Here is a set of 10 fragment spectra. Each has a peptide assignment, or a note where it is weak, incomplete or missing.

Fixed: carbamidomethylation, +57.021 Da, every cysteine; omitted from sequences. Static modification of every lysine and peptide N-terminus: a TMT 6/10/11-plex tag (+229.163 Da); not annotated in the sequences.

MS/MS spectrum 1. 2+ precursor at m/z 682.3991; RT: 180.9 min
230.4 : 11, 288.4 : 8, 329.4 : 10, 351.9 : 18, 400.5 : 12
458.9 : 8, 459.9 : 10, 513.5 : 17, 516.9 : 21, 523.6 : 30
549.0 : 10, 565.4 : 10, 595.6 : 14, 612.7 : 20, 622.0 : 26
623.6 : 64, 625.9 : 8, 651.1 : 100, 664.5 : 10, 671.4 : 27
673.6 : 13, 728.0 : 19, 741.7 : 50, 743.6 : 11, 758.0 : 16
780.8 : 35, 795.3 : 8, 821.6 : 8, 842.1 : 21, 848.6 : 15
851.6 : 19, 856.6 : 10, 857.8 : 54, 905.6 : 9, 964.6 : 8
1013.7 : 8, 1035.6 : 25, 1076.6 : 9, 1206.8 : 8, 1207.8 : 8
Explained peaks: y5 at 623.6, y7 +VE at 851.6, y8 +I at 964.6, y9 +A at 1035.6, b1 +V at 329.4, b2 +A at 400.5, b3 +I at 513.5, b4 +V at 612.7, b5 +E at 741.7, b6-NH3 at 821.6, parent-H2O^2+ at 673.6
Peptide call: VAIVEPGFFR
How sure: 98%
PTMs: only the fixed ones
Backbone bonds with an ion: 5 of 9

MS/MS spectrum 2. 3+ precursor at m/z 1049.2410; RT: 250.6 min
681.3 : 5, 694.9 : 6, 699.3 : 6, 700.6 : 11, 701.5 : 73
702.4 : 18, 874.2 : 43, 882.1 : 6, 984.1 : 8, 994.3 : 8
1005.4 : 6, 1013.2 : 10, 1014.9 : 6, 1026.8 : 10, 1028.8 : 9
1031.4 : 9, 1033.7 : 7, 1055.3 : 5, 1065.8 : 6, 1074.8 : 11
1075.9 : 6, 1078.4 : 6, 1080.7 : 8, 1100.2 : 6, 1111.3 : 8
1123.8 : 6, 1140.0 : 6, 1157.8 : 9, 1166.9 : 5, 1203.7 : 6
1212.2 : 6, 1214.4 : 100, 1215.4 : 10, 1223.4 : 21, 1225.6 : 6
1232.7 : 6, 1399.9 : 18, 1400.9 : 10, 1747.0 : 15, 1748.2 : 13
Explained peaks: y4 at 701.5, y10 at 1399.9, y10^2+ at 700.6, b8 at 1074.8, b14 at 1747.0, b14^2+ at 874.2, b19^2+ at 1166.9, b20^2+ +I at 1223.4, y7-H2O at 1026.8, y15-H2O^2+ at 984.1, b19-H2O^2+ at 1157.8, b20-H2O^2+ at 1214.4, y4 M+1 at 702.4, b8 M+1 at 1075.9, y10 M+1 at 1400.9, b14 M+1 at 1748.2
Peptide call: VFSAVELVSNIMQVPEEETIPVEK
How sure: 60%

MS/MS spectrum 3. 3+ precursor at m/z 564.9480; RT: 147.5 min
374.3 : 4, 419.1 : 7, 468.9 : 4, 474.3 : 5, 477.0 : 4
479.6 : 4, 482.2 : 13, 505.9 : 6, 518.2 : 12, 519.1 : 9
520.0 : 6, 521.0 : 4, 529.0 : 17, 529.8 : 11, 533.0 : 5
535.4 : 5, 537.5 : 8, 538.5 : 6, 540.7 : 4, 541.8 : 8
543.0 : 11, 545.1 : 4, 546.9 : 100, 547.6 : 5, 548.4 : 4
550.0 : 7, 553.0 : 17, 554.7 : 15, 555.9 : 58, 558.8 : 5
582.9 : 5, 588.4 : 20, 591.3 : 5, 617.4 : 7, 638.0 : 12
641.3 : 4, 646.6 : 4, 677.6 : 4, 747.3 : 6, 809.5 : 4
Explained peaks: y3 +EDR at 419.1, y4 +V at 518.2, y5 +V at 617.4, b4 at 747.3, b8^2+ at 588.4, b9^2+ +V at 638.0
Peptide call: ECEVLSEVVEDR
How sure: 90%
PTMs: only the fixed ones
Backbone bonds with an ion: 4 of 11
Source protein: Serine dehydratase-like (Sdsl, A0A6N3IN21)

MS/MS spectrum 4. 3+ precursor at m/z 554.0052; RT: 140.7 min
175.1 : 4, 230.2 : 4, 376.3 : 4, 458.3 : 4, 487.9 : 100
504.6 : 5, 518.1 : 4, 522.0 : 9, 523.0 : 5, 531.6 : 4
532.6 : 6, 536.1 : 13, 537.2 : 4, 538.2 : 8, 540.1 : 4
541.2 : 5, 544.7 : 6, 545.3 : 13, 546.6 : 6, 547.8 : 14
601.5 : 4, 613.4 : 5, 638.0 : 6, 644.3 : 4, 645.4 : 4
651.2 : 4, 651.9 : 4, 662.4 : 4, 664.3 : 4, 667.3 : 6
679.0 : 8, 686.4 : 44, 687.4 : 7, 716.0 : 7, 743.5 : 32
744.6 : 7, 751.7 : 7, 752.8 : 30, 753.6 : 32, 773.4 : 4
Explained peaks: y1 +R at 175.1, y6^2+ at 487.9, y7^2+ +D at 545.3, b2 +EV at 458.3, b4 +ID at 686.4, b5 +S at 773.4, b8^2+ +IIK at 679.0, b9^2+ +E at 743.5, b4 M+1 at 687.4
Peptide call: EVIDSIIKER
How sure: 99%
PTMs: only the fixed ones
Backbone bonds with an ion: 6 of 9
Source protein: Histidine ammonia-lyase (Hal, P21213)

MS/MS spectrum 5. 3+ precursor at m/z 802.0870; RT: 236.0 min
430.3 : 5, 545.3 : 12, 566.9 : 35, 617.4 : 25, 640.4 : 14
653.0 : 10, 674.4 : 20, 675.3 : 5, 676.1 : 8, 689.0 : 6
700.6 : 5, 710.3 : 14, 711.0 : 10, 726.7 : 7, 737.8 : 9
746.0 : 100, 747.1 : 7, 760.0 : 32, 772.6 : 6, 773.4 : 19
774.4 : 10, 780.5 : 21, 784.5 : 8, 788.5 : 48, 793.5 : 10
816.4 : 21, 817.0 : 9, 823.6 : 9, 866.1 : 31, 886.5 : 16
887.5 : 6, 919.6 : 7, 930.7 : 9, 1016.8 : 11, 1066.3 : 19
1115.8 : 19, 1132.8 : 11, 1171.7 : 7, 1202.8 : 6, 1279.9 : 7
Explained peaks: y4 at 430.3, y5 +D at 545.3, y6 +E at 674.4, y7 +V at 773.4, y8 +L at 886.5, y11 +ADV at 1171.7, b5 at 772.6, b6 +F at 919.6, b9^2+ +SQV at 617.4, b10^2+ +A at 653.0, b11^2+ +D at 710.3, b12^2+ +V at 760.0, b13^2+ +L at 816.4, b14^2+ +V at 866.1, b15^2+ +E at 930.7, b17^2+ +DG at 1016.8, b18^2+ +V at 1066.3, b19^2+ +V at 1115.8, b4-NH3 at 640.4, y6 M+1 at 675.3, y7 M+1 at 774.4, y8 M+1 at 887.5
Peptide call: VVNDDFSQVADVLVEDGVVR
How sure: 90%
PTMs: only the fixed ones
Backbone bonds with an ion: 13 of 19
Source protein: Dihydropyrimidinase (Dpys, Q63150)

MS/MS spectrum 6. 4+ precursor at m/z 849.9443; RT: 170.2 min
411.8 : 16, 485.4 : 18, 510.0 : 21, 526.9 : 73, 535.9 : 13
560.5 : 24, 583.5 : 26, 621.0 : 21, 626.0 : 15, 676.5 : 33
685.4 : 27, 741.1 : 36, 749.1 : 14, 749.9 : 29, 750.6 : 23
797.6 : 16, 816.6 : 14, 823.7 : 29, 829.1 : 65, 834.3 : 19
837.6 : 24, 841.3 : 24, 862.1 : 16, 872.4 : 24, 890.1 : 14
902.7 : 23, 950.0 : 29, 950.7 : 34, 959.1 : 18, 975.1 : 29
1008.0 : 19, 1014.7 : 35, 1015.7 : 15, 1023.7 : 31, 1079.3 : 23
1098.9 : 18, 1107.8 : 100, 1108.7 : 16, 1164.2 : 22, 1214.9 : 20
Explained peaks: y5^2+ at 510.0, y6^2+ +T at 560.5, y9^2+ +ETM[+15.9949] at 749.1, y12^2+ +CEL at 950.0, y13^2+ +E at 1014.7, y14^2+ +E at 1079.3, y15^2+ +G at 1107.8, y16^2+ +L at 1164.2, y17^2+ +T at 1214.9, y22^3+ at 1023.7, b5^2+ at 411.8, b6^2+ +F at 485.4, b7^2+ +T at 535.9, b9^2+ +LG at 621.0, b10^2+ +E at 685.4, b11^2+ +E at 749.9, b21^3+ at 975.1, b22^3+ +V at 1008.0, b11-H2O^2+ at 741.1
Peptide call: VIHNEFTLGEECELETM[+15.9949]TGEKVK
How sure: 99%
PTMs: oxidation on M17
Backbone bonds with an ion: 13 of 22
Source protein: Fatty acid-binding protein, liver (Fabp1, P02692)

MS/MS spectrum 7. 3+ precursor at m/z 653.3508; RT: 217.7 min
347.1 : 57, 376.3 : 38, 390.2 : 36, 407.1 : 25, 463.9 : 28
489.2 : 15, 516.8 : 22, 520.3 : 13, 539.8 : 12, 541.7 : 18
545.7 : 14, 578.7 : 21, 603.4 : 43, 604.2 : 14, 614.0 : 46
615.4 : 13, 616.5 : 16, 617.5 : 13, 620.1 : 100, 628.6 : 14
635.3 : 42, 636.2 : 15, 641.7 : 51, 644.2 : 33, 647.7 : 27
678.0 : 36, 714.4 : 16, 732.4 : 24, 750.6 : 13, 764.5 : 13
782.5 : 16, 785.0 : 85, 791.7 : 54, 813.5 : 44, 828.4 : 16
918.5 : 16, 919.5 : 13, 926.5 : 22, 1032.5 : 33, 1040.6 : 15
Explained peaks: y3 +SQR at 390.2, y4 +V at 489.2, y5 +N at 603.4, y6 +E at 732.4, y7 +W at 918.5, y8 +N at 1032.5, y8^2+ at 516.8, b4 at 714.4, b5 +V at 813.5, b6 +I at 926.5, b7 +N at 1040.6, b8^2+ +W at 614.0, b11^2+ +ENV at 785.0, b12^2+ +S at 828.4, parent-H2O^3+ at 647.7, y5 M+1 at 604.2
Peptide call: AIWNVINWENVSQR
How sure: 99%
PTMs: only the fixed ones
Backbone bonds with an ion: 9 of 13
Source protein: Superoxide dismutase [Mn], mitochondrial (Sod2, P07895)

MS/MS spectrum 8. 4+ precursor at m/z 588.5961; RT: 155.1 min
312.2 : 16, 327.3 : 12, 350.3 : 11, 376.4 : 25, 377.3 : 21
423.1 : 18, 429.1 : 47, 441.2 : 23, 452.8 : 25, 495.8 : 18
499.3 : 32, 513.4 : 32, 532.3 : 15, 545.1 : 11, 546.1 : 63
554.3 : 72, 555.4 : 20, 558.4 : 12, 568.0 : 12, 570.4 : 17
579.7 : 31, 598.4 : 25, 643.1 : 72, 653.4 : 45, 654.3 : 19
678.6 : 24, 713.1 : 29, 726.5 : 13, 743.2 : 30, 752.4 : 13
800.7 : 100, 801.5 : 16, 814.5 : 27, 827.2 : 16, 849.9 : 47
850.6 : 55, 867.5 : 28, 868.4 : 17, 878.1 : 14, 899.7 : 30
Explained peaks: y2 +HR at 312.2, y3 +E at 441.2, y4 +L at 554.3, y5 +V at 653.4, y6 +V at 752.4, y7 +D at 867.5, y10^2+ +KAE at 713.1, y11^3+ +I at 513.4, y12^2+ +D at 827.2, b3 +GLV at 499.3, b4 +V at 598.4, b6 +TD at 814.5, b8^2+ +IK at 643.1, b9^2+ +A at 678.6, b10^2+ +E at 743.2, b11^2+ +D at 800.7, b12^2+ +V at 849.9, b13^2+ +V at 899.7, a4 at 570.4, y4 M+1 at 555.4, y5 M+1 at 654.3, y7 M+1 at 868.4
Peptide call: GLVVTDIKAEDVVLEHR
How sure: 99%
PTMs: only the fixed ones
Backbone bonds with an ion: 13 of 16
Source protein: Chitinase domain-containing protein 1 (Chid1, A0JPQ9)

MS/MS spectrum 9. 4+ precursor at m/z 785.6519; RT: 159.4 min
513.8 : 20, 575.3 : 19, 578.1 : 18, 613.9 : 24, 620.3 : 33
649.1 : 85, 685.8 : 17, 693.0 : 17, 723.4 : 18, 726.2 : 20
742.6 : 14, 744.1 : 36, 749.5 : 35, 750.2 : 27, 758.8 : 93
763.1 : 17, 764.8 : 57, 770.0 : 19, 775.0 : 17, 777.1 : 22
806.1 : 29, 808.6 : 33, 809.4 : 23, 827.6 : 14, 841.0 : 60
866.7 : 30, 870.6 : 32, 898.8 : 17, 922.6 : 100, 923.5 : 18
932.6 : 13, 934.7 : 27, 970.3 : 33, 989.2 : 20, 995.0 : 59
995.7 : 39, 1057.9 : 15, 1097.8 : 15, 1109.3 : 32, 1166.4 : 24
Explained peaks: y5 at 620.3, y8^2+ +KGD at 575.3, y9^2+ +F at 649.1, y11^2+ +LD at 763.1, y12^2+ +E at 827.6, y16^2+ at 1057.9, b4^2+ at 513.8, b5 +A at 1097.8, b6^2+ +E at 613.9, b8^2+ +ME at 744.1, b9^2+ +E at 808.6, b11^2+ +LD at 922.6, b15^3+ at 841.0
Peptide call: KFYEAEMEELDFKGDTEQSR
How sure: 90%
PTMs: only the fixed ones
Backbone bonds with an ion: 8 of 19
Source protein: Serpin B6 (Serpinb6a, A0ABK0LM84)

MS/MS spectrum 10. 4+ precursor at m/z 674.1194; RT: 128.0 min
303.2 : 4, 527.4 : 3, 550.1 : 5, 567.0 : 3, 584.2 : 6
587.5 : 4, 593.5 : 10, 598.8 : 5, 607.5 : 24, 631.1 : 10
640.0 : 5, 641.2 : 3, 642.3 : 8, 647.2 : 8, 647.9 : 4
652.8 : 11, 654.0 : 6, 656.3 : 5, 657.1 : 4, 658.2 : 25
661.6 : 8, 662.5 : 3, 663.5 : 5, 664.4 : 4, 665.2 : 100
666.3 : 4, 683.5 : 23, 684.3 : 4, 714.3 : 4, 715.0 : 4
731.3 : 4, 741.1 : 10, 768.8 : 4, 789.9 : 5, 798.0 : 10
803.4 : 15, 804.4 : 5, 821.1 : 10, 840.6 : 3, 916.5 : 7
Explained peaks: y2 +QR at 303.2, y6 at 803.4, y7 +I at 916.5, y11^2+ at 683.5, y12^2+ +D at 741.1, b1 +K at 587.5, b7^2+ at 607.5, b8^2+ +D at 665.2, b11^2+ +PTN at 821.1, b12^3+ +H at 593.5, b13^3+ +I at 631.1, y5-H2O at 656.3, b17^3+ or y13^2+ at 798.0, y6 M+1 at 804.4
Peptide call: KVLSLVDDPTNHIENQEQR
How sure: 99%
PTMs: only the fixed ones
Backbone bonds with an ion: 7 of 18
Source protein: Large ribosomal subunit protein mL37 (Mrpl37, Q6AXT0)

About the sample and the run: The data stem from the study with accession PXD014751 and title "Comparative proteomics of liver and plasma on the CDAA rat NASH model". Sample species: Rattus norvegicus. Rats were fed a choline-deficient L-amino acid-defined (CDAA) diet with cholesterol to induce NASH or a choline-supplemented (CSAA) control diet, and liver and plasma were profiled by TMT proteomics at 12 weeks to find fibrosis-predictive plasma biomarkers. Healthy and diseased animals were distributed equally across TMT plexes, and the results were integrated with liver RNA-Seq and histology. Sample details: strain: Han Wistar (RjHan:WI); time: 12 weeks on diet; diet: CDAA and CSAA animals mixed in one TMT plex. The digest was prepared with trypsin. Fragmentation: CID; instrument: Orbitrap Fusion Lumos. Fragment tolerance: 0.5 m/z.